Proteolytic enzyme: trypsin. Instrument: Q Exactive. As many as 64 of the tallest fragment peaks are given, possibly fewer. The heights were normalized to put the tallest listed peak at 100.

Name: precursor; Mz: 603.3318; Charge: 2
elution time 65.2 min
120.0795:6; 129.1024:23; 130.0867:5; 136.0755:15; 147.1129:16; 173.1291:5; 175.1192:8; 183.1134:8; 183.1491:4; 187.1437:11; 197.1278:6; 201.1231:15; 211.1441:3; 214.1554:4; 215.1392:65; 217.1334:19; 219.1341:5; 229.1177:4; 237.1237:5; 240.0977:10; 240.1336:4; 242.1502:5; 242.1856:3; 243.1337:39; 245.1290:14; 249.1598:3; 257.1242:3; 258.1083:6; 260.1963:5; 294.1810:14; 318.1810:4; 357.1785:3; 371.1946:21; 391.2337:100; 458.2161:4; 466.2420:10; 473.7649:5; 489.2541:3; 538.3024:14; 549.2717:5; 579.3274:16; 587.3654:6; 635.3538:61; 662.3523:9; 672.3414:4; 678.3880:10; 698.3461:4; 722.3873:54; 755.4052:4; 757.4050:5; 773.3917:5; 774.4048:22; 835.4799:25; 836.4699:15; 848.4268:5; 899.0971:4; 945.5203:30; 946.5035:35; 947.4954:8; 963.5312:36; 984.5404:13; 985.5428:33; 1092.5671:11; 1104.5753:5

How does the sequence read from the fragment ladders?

Precursor (2+) at m/z 603.3318: neutral mass 1204.649 Da.

y ions read from the C-terminal end; the starting point is water plus a proton (19.018):
y1 147.1129: +128.0951 = K
y2 294.1810: +147.0681 = F
y3 391.2337: +97.0527 = P
y4 538.3024: +147.0687 = F
y5 635.3538: +97.0514 = P
y6 722.3873: +87.0335 = S
y8 963.5312: +241.1439 = a gap that may be L/I + Q (this step gives no order)
y9 1092.5671: +129.0359 = E
End of the y ladder to MH+: 113.09 = L/I

In the b series, reading runs from the N-terminus and begins at a proton (1.007):
b2 243.1337: +242.1264 = a gap that may be E + L/I, or K + N (this step gives no order)
b3 371.1946: +128.0609 = Q

Between the cleavages of b 371.1946 and y 722.3873, by the precursor mass: 113.08 = L/I

The spectrum matches IEQLSPFPFK, whose calculated mass is 1204.649 Da. Note that the steps do not separate L from I.

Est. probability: 0.99
Assignments:
* 120.08 = Imm-F
* 129.10 = y1-H2O
* 130.09 = y1-NH3
* 147.11 = y1
* 173.13 = internal LS-CO
* 183.11 = internal LS-H2O
* 201.12 = internal LS
* 214.16 = internal QL-CO
* 215.14 = a2
* 217.13 = internal PF-CO
* 240.10 = internal EQ-H2O
* 242.15 = internal QL
* 243.13 = b2
* 245.13 = internal PF
* 258.11 = internal EQ
* 294.18 = y2
* 318.18 = y5(2+)
* 371.19 = b3
* 391.23 = y3
* 538.30 = y4
* 635.35 = y5
* 722.39 = y6
* 945.52 = y8-H2O
* 946.50 = y8-NH3
* 963.53 = y8
* 1092.57 = y9